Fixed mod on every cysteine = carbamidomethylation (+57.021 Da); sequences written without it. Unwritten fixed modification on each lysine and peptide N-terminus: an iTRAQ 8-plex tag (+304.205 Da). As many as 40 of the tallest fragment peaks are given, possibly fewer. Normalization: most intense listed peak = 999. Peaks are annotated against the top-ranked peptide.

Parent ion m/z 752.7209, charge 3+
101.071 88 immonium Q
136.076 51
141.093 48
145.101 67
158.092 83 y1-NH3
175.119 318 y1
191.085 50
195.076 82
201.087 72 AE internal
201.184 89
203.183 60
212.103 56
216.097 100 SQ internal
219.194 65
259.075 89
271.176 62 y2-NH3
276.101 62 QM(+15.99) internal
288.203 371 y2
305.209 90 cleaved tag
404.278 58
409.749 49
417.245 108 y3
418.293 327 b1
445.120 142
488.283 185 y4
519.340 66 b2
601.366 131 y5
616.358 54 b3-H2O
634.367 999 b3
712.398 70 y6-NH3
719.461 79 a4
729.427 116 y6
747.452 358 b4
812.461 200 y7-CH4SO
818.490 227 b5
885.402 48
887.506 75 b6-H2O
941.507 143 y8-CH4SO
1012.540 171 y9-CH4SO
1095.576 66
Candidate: LTDLASQM(+15.99)AEM(+15.99)QLAELR (confidence 99%)
Formula: C87[13C]7H162N25[15N]O33S2; Neutral mass: 2255.141 Da; Residues whose order the peaks leave open: S6-M11

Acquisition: The sample under study is from Rattus rattus. Sample details: material: INS-1E insulinoma cells; strain: INS-1E. Peptides were produced with trypsin as the protease. For these measurements the instrument was LTQ Orbitrap Velos and fragmentation was done by HCD.